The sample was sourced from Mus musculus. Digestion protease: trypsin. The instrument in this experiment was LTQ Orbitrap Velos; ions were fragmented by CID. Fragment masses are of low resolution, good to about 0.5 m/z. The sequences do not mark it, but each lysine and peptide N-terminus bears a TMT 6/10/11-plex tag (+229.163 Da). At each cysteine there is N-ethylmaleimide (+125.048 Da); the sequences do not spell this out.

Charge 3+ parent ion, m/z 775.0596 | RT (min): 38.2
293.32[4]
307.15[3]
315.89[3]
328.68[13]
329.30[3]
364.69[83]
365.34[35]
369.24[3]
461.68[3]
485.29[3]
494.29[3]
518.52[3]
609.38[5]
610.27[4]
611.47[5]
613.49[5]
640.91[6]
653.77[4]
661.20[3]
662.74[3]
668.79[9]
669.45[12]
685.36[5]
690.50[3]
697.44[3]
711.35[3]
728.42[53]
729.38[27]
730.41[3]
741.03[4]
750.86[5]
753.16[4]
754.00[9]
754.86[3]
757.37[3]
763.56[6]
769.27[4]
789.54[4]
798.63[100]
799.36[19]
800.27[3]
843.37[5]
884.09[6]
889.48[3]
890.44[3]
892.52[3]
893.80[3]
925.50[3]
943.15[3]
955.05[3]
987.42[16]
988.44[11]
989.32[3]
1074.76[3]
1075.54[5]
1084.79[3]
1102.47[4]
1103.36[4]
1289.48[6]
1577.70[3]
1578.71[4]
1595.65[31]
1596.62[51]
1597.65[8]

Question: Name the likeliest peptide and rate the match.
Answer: RVQDPPLGEDGSSAFFSER
Match confidence: confident, 99%
Competing matches: none

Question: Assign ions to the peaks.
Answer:
- 798.63: y(15)^2
- 364.69: b(4)^2
- 728.42: b(4)
- 1595.65: y(15)
- 729.38: b(4) M+1
- 987.42: y(9)
- 988.44: y(9) M+1
- 668.79: b(10)^2
- 613.49: b(3)
- 611.47: b(9)^2
- 843.37: y(7)
- 685.36: y(5)
- 1102.47: y(10)
- 1578.71: y(15)-NH3
- 1103.36: y(10) M+1
- 485.29: b(2)
- 697.44: b(11)^2
- 711.35: b(4)-NH3
- 307.15: b(3)^2
- 1577.70: y(15)-H2O
- 494.29: y(9)^2

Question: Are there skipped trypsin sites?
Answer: 1 altogether: after R1.

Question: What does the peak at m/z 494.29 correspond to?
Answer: m/z 494.29, ion y(9)^2, the last 9 residues (GSSAFFSER), charge 2+.